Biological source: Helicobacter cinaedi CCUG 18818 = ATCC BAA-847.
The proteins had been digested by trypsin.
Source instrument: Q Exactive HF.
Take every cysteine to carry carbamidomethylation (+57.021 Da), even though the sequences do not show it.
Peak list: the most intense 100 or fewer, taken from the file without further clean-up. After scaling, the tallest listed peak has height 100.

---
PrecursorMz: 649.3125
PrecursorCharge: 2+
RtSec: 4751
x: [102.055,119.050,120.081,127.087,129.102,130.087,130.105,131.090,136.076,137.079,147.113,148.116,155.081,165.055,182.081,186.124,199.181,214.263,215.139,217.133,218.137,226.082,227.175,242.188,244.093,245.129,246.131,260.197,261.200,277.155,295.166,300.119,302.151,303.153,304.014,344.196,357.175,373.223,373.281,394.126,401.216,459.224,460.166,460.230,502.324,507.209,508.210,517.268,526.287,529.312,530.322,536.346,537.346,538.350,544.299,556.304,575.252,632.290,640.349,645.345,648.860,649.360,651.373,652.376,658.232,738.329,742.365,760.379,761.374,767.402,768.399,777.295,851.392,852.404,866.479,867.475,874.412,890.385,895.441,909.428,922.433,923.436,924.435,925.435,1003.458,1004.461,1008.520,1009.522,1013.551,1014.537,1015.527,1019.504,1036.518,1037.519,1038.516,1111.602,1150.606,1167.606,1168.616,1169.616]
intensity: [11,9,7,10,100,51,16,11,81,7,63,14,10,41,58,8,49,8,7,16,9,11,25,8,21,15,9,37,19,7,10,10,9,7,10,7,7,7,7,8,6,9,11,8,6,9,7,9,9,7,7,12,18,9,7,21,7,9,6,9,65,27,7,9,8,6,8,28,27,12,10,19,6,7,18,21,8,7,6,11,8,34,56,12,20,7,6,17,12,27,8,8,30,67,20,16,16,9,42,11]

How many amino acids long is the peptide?
It contains 11 residues.

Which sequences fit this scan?
* IITSESENEIY [confident, 99%]

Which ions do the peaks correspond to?
immonium E at 102.055 | immonium Y at 136.076 | immonium Y 13C at 137.079 | y1 at 182.081 | a2 at 199.181 | b2 at 227.175 | y2-H2O at 277.155 | y2 at 295.166 | b5-H2O at 526.287 | b5 at 544.299 | b7-H2O at 742.365 | b7 at 760.379 | b8 at 874.412 | b9 at 1003.458 | b9 13C at 1004.461
Probably co-isolated: KGPFVDDYLIK [z=2] - y1 at 147.113 | b2 at 186.124 | y2 at 260.197 | y3 at 373.281 | b5 at 529.312 | y4 at 536.346 | y5 at 651.373 | b8 at 922.433